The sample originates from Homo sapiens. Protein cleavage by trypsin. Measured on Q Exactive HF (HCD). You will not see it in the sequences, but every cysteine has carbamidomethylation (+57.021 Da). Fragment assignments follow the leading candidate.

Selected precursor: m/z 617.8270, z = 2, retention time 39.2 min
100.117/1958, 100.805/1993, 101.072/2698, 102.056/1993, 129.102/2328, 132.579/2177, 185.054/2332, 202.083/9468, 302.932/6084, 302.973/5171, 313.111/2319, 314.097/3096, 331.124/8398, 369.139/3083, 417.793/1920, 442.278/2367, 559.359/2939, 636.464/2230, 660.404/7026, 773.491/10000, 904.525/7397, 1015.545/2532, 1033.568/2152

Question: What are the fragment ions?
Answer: y5 559.359; y6 660.404; y7 773.491; y8 904.525; y9 1033.568; b2 202.083; b3 331.124; y1-18 129.102; y9-18 1015.545; b2-17 185.054; b3-18 313.111; b3-17 314.097; imm(E) 102.056

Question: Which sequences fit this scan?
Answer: SNEMITNLGKK - 99%

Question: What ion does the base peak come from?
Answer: The signal at m/z 773.491 is annotated y7: the last 7 residues (ITNLGKK), charge 1+.

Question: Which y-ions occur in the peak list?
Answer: y5, y6, y7, y8 and y9.